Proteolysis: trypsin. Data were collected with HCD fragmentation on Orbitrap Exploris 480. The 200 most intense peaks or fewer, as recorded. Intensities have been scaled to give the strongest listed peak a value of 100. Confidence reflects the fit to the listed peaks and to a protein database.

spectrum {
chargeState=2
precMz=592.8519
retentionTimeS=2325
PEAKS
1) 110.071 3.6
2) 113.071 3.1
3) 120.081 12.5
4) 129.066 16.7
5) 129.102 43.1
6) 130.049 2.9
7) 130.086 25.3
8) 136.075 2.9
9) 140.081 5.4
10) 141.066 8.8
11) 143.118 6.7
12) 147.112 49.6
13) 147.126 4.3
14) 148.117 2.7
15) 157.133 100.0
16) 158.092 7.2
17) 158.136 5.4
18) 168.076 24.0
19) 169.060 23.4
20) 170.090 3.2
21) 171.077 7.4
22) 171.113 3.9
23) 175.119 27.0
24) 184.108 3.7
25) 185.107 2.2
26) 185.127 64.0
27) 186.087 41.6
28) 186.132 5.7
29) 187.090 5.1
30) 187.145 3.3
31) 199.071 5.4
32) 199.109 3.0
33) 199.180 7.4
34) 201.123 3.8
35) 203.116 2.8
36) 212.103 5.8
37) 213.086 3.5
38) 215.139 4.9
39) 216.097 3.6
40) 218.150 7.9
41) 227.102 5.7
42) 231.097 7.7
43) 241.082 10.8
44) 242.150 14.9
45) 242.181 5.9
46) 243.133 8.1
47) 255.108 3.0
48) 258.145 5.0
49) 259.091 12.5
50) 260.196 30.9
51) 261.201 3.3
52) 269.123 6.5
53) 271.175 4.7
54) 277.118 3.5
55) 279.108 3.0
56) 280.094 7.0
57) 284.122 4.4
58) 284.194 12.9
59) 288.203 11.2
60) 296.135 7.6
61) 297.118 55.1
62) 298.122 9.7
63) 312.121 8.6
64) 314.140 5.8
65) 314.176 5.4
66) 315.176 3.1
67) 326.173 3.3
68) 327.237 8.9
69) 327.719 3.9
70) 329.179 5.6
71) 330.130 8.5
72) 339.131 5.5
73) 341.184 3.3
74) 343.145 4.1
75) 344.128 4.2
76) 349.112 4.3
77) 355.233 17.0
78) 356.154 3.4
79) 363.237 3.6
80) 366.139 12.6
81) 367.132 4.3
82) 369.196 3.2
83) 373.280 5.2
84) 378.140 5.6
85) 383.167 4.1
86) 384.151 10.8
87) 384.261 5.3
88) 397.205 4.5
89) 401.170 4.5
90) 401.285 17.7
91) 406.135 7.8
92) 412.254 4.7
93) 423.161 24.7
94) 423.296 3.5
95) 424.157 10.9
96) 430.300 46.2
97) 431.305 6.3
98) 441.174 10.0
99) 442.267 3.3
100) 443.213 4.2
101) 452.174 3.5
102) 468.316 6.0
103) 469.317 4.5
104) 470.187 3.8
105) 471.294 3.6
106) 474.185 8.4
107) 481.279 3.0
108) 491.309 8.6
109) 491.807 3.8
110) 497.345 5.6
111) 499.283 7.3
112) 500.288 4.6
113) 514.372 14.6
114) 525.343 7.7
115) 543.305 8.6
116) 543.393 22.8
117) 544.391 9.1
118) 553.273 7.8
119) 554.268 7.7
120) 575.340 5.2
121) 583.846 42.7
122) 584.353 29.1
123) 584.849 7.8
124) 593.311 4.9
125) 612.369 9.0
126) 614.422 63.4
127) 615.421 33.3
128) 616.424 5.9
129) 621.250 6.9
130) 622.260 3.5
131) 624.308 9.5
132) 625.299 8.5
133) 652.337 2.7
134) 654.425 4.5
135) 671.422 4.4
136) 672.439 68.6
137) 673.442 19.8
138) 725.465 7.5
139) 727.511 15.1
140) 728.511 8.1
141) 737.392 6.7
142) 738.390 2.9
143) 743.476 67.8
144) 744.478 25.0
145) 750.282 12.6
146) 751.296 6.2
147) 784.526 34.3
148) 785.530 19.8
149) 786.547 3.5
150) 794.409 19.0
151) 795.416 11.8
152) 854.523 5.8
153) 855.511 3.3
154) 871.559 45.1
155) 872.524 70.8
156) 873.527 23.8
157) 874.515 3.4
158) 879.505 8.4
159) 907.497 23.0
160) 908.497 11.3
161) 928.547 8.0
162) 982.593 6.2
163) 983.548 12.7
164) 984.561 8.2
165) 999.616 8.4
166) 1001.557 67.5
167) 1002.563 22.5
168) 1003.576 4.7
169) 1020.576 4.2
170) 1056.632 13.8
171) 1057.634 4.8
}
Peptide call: QGQSGIALGLIK (99%)
Modified residues: none
Molecular formula: C52H93N15O16
Precursor error: -2.7 ppm
Share of listed intensity explained: 51%
Bond coverage: 10 of 11
Precursor neutral mass: 1183.689 Da
Order not shown by the fragments: A7-L8
Fragment annotation: 147.112 y1, 260.196 y2, 373.280 y3, 430.300 y4, 614.422 y6, 727.511 y7, 784.526 y8, 871.559 y9, 999.616 y10, 1056.632 y11, 186.087 b2, 129.102 y1-H2O, 130.086 y1-NH3, 854.523 y9-NH3, 982.593 y10-NH3, 491.309 y10-H2O++, 168.076 b2-H2O, 169.060 b2-NH3, 296.135 b3-H2O, 297.118 b3-NH3, 383.167 b4-H2O, 384.151 b4-NH3, 441.174 b5-NH3, 553.273 b6-H2O, 624.308 b7-H2O, 737.392 b8-H2O, 794.409 b9-H2O, 907.497 b10-H2O, 1020.576 b11-H2O, 158.092 a2, 583.846 p-H2O++, 143.118 internal GI-CO, 157.133 internal IA-CO, 171.113 internal GI, 185.127 internal IA, 216.097 internal QS, 242.150 internal GIA, 258.145 internal SGI, 284.194 internal LGL, 329.179 internal SGIA, 355.233 internal GIAL, 148.117 y1 iso1, 158.136 internal IA-CO iso1, 186.132 internal IA iso1, 187.090 b2 iso1, 261.201 y2 iso1, 298.122 b3-NH3 iso1, 431.305 y4 iso1, 491.807 y10-H2O++ iso1, 584.353 p-H2O++ iso1, 584.849 p-H2O++ iso2, 615.421 y6 iso1, 616.424 y6 iso2, 728.511 y7 iso1, 738.390 b8-H2O iso1, 785.530 y8 iso1, 795.416 b9-H2O iso1, 908.497 b10-H2O iso1, 1057.634 y11 iso1